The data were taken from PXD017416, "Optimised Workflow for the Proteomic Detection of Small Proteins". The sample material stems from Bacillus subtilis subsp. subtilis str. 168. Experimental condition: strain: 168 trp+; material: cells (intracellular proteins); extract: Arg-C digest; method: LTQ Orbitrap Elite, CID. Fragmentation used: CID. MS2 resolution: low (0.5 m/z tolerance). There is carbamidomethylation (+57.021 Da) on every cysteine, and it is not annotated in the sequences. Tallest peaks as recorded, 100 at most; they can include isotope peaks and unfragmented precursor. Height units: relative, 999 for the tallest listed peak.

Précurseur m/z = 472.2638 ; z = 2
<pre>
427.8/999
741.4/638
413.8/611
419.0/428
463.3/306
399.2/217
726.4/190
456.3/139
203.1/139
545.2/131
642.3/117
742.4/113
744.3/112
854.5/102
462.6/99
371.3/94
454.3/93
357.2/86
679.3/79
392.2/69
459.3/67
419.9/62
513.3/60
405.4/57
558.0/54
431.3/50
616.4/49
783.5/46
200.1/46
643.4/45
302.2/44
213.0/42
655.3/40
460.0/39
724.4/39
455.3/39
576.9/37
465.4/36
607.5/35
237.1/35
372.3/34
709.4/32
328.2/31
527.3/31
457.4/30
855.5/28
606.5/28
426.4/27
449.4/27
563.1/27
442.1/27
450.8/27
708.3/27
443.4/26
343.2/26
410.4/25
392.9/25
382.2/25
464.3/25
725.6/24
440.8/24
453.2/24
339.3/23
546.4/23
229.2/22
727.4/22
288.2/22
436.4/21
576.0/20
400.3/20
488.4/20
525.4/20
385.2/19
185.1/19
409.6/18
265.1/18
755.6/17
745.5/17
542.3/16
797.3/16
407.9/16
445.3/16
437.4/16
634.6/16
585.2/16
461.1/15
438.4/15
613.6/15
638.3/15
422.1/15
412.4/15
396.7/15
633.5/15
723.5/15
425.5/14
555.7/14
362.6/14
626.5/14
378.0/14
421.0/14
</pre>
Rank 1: AKQAGGEVLA
Estimated probability: 0.99
Other possibilities: nothing close
Formula: C40H70N12O14 | Cleavages seen: 8 of 9 | Protein: Small ribosomal subunit protein uS8 (rpsH, P12879) | Species: Bacillus subtilis | Observed mass: 942.513 Da | Peptide ends: one end was not made by the enzyme
Fragment assignments: y2 at 203.1, y3 at 302.2, y4 at 431.3, y6 at 545.2, y7 at 616.4, y8 at 744.3, b2 at 200.1, b3 at 328.2, b4 at 399.2, b5 at 456.3, b6 at 513.3, b7 at 642.3, b8 at 741.4, b9 at 854.5, y6-H2O at 527.3, y8-H2O at 726.4, b4-NH3 at 382.2, b8-NH3 at 724.4, a4 at 371.3, b9++ or y9-H2O++ at 427.8, parent-H2O++ at 463.3, b4 M+1 at 400.3, b5 M+1 at 457.4, y6 M+1 at 546.4, b7 M+1 at 643.4, b8-NH3 M+1 at 725.6, b8 M+1 at 742.4, y8 M+1 at 745.5